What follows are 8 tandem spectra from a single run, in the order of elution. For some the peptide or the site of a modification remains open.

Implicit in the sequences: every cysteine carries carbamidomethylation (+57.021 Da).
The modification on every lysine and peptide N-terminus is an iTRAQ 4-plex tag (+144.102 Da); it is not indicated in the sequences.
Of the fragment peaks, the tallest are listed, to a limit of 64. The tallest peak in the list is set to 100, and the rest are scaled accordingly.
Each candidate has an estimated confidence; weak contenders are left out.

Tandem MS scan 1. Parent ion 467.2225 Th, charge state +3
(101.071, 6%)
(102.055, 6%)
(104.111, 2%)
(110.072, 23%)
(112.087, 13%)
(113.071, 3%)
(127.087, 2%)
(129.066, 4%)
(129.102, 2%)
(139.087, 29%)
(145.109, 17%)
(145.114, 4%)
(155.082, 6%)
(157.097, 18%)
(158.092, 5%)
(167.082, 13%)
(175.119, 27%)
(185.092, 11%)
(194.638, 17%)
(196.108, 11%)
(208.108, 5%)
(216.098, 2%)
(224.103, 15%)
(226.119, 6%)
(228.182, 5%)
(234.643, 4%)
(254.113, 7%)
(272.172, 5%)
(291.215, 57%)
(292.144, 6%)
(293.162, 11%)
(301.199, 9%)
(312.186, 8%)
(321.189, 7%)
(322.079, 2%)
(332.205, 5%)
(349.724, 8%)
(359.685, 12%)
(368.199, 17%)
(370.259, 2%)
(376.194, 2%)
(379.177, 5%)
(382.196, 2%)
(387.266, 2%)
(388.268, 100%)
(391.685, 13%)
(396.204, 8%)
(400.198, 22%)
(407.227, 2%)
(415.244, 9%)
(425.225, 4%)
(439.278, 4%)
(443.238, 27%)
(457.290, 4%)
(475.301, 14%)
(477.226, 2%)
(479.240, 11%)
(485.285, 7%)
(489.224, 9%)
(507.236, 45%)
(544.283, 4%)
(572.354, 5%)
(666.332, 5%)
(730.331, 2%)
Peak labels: 291.215: y1+, 388.268: y2+, 194.638: y2++, 475.301: y3+, 572.354: y4+, 292.144: b1+, 379.177: b2+, 507.236: b3+, 370.259: y2-H2O+, 457.290: y3-H2O+, 321.189: y5-H3PO4++, 443.238: b3-CH4SO+, 489.224: b3-H2O+, 730.331: b6-H3PO4+, 479.240: a3+, 322.079: internal PGS[+79.9663], 101.071: imm. Q, 145.109: cleaved tag
Putative peptide: M[+15.9949]SQPGS[+79.9663]PSPK
Probability correct: 98%
Other contenders: nothing close

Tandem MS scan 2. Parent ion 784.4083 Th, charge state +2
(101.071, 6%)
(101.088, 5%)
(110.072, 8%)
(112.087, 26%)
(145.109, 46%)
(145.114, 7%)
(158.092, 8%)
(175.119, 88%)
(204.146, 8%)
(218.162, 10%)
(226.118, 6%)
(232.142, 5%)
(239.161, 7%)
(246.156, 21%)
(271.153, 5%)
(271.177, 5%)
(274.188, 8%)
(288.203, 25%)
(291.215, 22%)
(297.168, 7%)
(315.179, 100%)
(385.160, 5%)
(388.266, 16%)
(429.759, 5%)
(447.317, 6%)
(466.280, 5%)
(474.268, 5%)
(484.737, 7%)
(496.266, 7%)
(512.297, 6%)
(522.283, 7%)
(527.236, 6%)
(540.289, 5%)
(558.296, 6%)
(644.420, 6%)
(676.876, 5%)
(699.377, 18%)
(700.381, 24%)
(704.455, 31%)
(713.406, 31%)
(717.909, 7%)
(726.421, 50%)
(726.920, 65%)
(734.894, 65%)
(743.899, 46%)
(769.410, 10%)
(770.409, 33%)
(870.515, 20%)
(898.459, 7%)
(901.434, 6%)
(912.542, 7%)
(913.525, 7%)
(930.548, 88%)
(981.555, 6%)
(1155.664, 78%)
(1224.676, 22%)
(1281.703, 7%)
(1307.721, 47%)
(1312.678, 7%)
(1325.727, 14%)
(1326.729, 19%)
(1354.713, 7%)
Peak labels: 175.119: y1+, 447.317: y2+, 704.455: y5+, 930.548: y7+, 1155.664: y9+, 246.156: b1+, 158.092: y1-NH3+, 912.542: y7-H2O+, 913.525: y7-NH3+, 1224.676: y10-H3PO4+, 315.179: b2-H3PO4+, 540.289: b4-H3PO4+, 218.162: a1+, 385.160: a2+, 101.071: imm. Q, 112.087: imm. R-NH3, 145.109: cleaved tag
Putative peptide: TS[+79.9663]PQPESGIKR
Probability correct: 99%
Other contenders: nothing close

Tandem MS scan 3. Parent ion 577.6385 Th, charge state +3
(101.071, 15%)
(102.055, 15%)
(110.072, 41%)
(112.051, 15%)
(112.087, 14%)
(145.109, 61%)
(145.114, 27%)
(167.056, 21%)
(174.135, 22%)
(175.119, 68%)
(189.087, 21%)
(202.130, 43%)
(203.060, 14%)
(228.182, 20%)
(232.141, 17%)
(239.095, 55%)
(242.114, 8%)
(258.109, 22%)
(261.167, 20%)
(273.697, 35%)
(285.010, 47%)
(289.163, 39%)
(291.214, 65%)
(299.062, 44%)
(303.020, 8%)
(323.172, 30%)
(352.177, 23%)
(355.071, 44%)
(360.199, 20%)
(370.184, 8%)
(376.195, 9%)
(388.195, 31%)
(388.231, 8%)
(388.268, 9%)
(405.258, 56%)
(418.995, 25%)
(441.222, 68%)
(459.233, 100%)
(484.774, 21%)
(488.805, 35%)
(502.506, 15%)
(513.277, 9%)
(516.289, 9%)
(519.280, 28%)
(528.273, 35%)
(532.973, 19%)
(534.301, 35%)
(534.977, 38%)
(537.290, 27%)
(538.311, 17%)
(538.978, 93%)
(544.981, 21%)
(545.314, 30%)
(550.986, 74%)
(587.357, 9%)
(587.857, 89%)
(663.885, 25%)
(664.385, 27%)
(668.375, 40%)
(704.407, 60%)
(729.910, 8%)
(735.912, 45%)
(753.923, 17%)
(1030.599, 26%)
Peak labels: 291.214: y1+, 405.258: y2+, 534.301: y3+, 704.407: y5+, 488.805: y6++, 587.857: y8++, 202.130: b1+, 289.163: b2+, 376.195: b3+, 388.231: y2-NH3+, 516.289: y3-H2O+, 459.233: b4-H3PO4+, 174.135: a1+, 261.167: a2+, 544.981: precursor-H3PO4+++, 102.055: imm. E, 145.109: cleaved tag, 545.314: precursor-H3PO4+++ isotope
Putative peptide: GSST[+79.9663]PTKGIENK
Probability correct: 98%
Other contenders: nothing close

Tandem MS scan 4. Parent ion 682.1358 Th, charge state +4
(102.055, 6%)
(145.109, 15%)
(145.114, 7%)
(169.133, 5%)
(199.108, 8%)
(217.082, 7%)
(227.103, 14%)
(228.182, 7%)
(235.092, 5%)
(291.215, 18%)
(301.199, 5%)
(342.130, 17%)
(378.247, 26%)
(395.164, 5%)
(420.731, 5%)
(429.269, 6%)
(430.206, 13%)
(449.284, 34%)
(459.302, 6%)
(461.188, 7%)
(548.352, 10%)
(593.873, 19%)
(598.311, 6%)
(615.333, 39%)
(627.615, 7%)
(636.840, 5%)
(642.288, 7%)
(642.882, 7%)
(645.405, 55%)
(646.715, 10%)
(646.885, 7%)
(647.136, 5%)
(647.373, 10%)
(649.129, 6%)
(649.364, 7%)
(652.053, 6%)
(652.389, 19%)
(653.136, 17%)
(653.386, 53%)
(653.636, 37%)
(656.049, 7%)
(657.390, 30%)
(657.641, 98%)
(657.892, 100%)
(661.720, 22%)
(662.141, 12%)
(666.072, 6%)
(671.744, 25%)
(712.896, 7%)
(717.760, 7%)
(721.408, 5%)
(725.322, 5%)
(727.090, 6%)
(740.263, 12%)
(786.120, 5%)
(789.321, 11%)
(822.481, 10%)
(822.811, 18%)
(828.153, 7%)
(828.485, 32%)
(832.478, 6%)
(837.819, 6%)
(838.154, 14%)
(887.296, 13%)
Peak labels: 291.215: y1+, 378.247: y2+, 449.284: y3+, 548.352: y4+, 645.405: y5+, 459.302: y6++, 593.873: y9++, 429.269: b2+, 615.333: b4+, 598.311: b4-NH3+, 420.731: b6-H3PO4++, 721.408: b10-H3PO4++, 657.641: precursor-H3PO4++++, 102.055: imm. E, 145.109: cleaved tag, 657.892: precursor-H3PO4++++ isotope
Putative peptide: QRADS[+79.9663]RESLKPATKPVASK
Probability correct: 80%
Other contenders: QRADSRES[+79.9663]LKPATKPVASK - 15%
The peaks do not settle the modification site.

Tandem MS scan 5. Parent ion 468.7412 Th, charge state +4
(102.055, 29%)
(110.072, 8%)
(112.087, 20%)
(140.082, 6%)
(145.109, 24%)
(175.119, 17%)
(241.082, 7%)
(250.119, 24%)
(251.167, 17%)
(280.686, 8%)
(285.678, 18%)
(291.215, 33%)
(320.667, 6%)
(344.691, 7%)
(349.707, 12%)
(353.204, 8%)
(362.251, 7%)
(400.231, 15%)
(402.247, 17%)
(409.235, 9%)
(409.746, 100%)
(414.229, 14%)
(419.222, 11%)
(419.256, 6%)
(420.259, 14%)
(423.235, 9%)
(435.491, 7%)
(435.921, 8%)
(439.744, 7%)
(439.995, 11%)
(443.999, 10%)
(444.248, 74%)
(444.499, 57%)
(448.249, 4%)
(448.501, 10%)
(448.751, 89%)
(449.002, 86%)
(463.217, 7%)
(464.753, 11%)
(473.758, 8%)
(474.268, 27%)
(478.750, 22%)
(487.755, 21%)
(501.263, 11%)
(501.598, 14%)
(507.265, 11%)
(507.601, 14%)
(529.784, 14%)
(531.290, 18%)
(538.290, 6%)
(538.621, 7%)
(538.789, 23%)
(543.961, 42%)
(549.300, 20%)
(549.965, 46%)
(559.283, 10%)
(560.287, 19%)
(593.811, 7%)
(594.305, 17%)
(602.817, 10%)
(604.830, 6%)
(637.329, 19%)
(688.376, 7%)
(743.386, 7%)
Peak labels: 291.215: y1+, 420.259: y2+, 549.300: y3+, 353.204: y4++, 409.746: y5++, 474.268: y6++, 538.789: y7++, 602.817: y8++, 251.167: b3++, 463.217: b6++, 402.247: y2-H2O+, 531.290: y3-H2O+, 688.376: y4-NH3+, 344.691: y4-NH3++, 529.784: y7-H2O++, 593.811: y8-H2O++, 594.305: y8-NH3++, 637.329: y9-H3PO4++, 285.678: b4-H3PO4++, 349.707: b5-H3PO4++, 414.229: b6-H3PO4++, 478.750: b7-H3PO4++, 444.248: precursor-H3PO4++++, 102.055: imm. E, 112.087: imm. R-NH3, 145.109: cleaved tag, 444.499: precursor-H3PO4++++ isotope
Putative peptide: VTRS[+79.9663]QEELREEK
Probability correct: 95%
Other contenders: nothing close

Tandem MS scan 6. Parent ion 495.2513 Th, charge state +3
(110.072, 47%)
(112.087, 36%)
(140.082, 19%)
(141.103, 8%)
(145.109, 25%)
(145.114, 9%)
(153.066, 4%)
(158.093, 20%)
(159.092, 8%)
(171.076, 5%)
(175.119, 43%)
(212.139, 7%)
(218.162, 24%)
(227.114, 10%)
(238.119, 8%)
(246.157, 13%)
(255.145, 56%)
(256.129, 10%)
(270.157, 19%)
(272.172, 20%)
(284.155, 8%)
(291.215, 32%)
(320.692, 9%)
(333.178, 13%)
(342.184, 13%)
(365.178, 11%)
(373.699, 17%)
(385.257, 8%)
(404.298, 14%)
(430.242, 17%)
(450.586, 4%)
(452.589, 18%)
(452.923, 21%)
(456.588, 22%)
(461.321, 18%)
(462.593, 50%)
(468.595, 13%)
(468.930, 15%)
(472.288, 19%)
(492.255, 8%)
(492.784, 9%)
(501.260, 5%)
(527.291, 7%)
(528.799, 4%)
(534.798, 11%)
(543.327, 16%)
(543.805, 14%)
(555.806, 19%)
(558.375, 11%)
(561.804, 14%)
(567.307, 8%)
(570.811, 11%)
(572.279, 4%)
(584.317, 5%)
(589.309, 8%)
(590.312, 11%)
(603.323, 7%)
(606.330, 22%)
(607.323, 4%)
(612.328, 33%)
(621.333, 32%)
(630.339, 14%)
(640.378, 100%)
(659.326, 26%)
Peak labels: 175.119: y1+, 272.172: y2+, 385.257: y3+, 472.288: y4+, 543.327: y5+, 640.378: y6+, 320.692: y6++, 492.784: y9++, 246.157: b1+, 158.093: y1-NH3+, 255.145: y2-NH3+, 527.291: y10-H3PO4++, 570.811: y11-H3PO4++, 373.699: b6-H3PO4++, 501.260: b9-H3PO4++, 606.330: b11-H3PO4++, 218.162: a1+, 462.593: precursor-H3PO4+++, 238.119: internal PAS-H2O, 256.129: internal PAS, 112.087: imm. R-NH3, 145.109: cleaved tag
Putative peptide: TSS[+79.9663]TSRPASLPR
Probability correct: 85%
Other contenders: TS[+79.9663]STSRPASLPR - 5%
The peaks do not settle the modification site.

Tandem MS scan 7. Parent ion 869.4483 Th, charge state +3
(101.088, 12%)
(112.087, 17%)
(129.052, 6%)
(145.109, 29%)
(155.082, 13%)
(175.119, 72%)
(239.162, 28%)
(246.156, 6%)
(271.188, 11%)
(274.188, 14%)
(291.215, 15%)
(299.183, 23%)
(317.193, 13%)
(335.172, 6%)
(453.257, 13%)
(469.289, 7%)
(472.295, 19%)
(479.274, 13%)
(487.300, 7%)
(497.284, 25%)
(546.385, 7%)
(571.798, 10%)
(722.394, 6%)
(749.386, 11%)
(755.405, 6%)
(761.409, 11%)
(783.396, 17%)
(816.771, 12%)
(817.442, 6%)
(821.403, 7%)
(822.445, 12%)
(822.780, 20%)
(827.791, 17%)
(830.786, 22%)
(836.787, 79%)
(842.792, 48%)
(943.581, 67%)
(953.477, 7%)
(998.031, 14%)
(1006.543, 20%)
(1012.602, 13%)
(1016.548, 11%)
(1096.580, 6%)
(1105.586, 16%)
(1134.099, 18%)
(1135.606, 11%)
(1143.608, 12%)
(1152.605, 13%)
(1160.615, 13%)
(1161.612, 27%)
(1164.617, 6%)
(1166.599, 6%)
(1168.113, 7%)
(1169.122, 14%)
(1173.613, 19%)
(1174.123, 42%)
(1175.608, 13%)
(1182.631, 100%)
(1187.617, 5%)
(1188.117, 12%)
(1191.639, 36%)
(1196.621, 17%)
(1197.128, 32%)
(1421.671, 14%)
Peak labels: 175.119: y1+, 246.156: y2+, 317.193: y3+, 487.300: y5+, 943.581: y8+, 472.295: y8++, 749.386: y13++, 299.183: b2+, 497.284: b4+, 953.477: b9+, 1012.602: y9-H3PO4+, 1006.543: y20-H3PO4++, 1105.586: y22-H3PO4++, 1134.099: y23-H3PO4++, 479.274: b4-H2O+, 783.396: b16-H3PO4++, 1096.580: b21-H3PO4++, 271.188: a2+, 469.289: a4+, 836.787: precursor-H3PO4+++, 112.087: imm. R-NH3, 145.109: cleaved tag
Putative peptide: PGPTPSGTNVGSSGRS[+79.9663]PSKAVAAR
Probability correct: 98%
Other contenders: nothing close

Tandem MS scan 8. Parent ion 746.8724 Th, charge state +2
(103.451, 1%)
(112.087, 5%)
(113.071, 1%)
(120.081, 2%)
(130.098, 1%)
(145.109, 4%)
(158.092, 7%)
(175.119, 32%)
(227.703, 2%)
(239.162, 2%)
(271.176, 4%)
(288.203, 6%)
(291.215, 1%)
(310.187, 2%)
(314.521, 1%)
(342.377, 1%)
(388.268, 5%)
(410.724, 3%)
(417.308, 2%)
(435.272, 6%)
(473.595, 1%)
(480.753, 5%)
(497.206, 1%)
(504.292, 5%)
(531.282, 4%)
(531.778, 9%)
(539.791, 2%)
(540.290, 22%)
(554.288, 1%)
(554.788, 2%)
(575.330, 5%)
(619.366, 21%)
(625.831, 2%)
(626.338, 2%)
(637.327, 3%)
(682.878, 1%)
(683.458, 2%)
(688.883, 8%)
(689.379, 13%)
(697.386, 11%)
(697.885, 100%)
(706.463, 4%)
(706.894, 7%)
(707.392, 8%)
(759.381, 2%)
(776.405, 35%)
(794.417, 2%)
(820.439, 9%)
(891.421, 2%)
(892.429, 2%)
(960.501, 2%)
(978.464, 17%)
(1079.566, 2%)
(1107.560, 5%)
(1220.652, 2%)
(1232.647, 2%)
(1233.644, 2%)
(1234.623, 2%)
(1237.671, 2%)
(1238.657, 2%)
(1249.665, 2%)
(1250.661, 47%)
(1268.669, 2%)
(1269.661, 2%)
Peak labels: 175.119: y1+, 288.203: y2+, 435.272: y3+, 417.308: b1+, 619.366: b3+, 820.439: b5+, 410.724: b5++, 158.092: y1-NH3+, 271.176: y2-NH3+, 504.292: y4-H3PO4+, 575.330: y5-H3PO4+, 776.405: y7-H3PO4+, 978.464: y9-H3PO4+, 960.501: b7-H3PO4+, 480.753: b7-H3PO4++, 1107.560: b8-H3PO4+, 554.288: b8-H3PO4++, 1220.652: b9-H3PO4+, 697.885: precursor-H3PO4++, 112.087: imm. R-NH3, 120.081: imm. F, 145.109: cleaved tag
Putative peptide: KSDSNAS[+79.9663]FLR
Probability correct: 99%
Other contenders: nothing close

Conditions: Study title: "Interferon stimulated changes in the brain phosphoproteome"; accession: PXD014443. Source organism: Mus musculus. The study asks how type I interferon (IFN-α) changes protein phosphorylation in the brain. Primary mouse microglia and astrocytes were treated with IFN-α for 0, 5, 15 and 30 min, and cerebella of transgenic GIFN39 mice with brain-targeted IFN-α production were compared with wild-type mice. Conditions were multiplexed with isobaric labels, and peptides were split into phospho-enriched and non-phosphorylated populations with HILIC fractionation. Sample details: material: primary astrocytes; extract: singly phosphorylated peptides; fraction: 2. For digestion, trypsin was used. The peptides were measured on Q Exactive.